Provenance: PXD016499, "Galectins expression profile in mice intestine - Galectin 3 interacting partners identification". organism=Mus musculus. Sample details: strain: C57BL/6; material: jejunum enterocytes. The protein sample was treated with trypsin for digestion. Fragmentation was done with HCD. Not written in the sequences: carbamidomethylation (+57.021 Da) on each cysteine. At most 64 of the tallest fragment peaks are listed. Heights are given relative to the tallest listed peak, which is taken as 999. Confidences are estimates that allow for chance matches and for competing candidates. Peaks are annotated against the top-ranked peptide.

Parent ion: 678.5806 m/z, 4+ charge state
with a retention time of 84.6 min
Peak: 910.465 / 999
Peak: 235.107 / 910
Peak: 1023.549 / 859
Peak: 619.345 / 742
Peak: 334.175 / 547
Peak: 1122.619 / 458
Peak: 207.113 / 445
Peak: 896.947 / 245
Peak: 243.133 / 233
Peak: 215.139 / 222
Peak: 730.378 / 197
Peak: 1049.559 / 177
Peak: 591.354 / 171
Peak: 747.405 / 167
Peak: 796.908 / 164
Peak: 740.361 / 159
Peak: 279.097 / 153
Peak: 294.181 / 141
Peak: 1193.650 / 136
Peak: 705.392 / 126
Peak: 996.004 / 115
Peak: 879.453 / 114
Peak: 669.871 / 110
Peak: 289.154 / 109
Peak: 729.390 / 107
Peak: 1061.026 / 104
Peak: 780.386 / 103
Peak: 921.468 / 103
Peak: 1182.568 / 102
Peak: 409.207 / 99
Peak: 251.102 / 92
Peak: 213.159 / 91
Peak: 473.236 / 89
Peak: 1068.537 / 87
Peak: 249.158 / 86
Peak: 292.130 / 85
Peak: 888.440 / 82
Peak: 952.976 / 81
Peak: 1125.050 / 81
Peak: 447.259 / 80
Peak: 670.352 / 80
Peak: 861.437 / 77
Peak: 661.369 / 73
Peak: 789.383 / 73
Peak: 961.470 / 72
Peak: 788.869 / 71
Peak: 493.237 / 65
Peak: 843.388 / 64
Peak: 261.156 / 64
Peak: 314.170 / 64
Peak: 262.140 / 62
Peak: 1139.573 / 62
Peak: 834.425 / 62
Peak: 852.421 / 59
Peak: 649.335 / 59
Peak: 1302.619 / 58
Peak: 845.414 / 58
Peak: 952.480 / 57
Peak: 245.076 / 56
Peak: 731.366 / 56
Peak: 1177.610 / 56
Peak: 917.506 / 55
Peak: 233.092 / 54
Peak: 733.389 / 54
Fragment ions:
y(2)	294.181
y(7)-17^2+	409.207
y(5)	591.354
y(6)	705.392
y(13)^2+	788.869
y(7)	834.425
y(14)^2+	845.414
y(8)	921.468
y(16)^2+	952.480
y(16)^2+ iso1	952.976
y(17)^2+	996.004
y(9)	1068.537
y(19)^2+	1125.050
y(10)	1139.573
y(20)^2+	1182.568
y(11)	1302.619
Suggested sequence: ALYDEESTIIHHYAFSENPTVFK 0.90
Theoretical neutral mass: 2710.2915 Da
Precursor error: +0.7 ppm
Backbone bonds with an ion: 14 of 22
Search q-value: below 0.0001
Protein's organism: Mus musculus
Stretches of unproven order: A1-Y3, T8-I9, P19-V21, F22-K23
Likely also present: YAVLYQPLFDK, 2+, precursor 678.86. Ions: b(2) 235.107, y(2) 262.140, b(3) 334.175, b(4) 447.259, y(5) 619.345, y(6) 747.405, y(7) 910.465, y(8) 1023.549, y(9) 1122.619, y(10) 1193.650